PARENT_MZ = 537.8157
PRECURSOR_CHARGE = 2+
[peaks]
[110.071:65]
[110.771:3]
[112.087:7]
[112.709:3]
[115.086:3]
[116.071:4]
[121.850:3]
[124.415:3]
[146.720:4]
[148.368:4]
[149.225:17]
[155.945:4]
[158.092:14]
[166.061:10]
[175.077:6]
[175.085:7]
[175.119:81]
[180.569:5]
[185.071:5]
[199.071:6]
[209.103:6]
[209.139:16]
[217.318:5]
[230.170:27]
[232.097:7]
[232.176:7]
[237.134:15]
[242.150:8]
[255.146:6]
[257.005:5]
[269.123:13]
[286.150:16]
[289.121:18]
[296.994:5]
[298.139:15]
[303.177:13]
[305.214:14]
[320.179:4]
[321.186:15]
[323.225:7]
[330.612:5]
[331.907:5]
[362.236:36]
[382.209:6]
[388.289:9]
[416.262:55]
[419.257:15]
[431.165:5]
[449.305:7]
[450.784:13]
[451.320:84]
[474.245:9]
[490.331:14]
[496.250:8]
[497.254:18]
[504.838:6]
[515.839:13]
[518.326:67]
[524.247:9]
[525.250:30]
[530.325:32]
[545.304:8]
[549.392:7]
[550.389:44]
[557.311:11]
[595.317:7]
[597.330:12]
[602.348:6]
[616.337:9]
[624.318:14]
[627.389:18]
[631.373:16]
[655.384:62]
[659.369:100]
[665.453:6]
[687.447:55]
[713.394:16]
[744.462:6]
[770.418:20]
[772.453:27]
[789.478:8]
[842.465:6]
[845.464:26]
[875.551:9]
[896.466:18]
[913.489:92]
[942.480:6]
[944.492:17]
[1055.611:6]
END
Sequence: [TMTpro]-GPAELQR
Estimated confidence: very strong, 98%
Alternative assignments: n/a
Error: +1.3 ppm | Matched intensity: 30% | Bonds covered: 6 of 6 | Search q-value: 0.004 | Neutral mass: 1073.617 Da
Fragment assignments: 112.087 R-NH3 immonium, 158.092 y1-NH3, 175.119 y1, 286.150 y2-NH3, 298.139 int(PAE), 303.177 y2, 305.214 tag ion, 362.236 b1, 416.262 y3, 530.325 b3, 545.304 y4, 616.337 y5, 631.373 a4, 659.369 b4, 713.394 y6, 744.462 a5, 772.453 b5

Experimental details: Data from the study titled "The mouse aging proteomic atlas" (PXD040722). Sampled organism(s): Mus musculus. The protease used was trypsin. The mass spectrometer was Orbitrap Fusion Lumos.